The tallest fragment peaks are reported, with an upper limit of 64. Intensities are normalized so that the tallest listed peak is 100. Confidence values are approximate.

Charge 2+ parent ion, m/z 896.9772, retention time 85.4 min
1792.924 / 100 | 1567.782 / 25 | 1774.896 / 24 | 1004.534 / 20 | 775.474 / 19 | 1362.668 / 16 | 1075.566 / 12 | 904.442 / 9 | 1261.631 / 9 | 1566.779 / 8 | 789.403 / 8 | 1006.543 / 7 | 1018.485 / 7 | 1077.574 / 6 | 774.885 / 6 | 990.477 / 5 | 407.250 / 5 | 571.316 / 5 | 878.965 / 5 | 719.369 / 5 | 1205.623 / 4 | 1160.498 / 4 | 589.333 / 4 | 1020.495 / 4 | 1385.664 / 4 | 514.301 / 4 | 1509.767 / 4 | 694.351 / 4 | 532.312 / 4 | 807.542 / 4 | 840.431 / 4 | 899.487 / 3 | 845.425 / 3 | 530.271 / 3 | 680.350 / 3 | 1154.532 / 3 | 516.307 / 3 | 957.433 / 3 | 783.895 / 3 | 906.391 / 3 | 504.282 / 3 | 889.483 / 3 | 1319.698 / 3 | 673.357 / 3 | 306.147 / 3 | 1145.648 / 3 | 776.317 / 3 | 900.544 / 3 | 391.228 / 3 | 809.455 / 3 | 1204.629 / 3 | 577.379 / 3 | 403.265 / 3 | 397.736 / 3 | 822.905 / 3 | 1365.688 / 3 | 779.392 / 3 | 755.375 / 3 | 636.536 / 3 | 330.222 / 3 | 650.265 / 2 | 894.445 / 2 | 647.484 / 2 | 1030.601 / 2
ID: LIGFTGEADNPTGILFK
Chance of being right: 0.99
PTMs: none; Molecular formula: C83H129N19O25; Mass error: -0.5 ppm
Ion assignments:
306.147  internal GFT
514.301  b(5)-H2O
532.312  b(5)
571.316  b(6)-H2O
577.379  y(5)
589.333  b(6)
755.375  y(14)^2
774.885  y(15)-H2O^2
775.474  y(7)
783.895  y(15)^2
789.403  b(8)
840.431  y(16)^2
904.442  b(9)
1004.534  y(9)
1018.485  b(10)
1075.566  y(10)
1204.629  y(11)
1261.631  y(12)
1362.668  y(13)
1509.767  y(14)
1566.779  y(15)

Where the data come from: enzyme=trypsin. The peptides were measured on timsTOF Pro.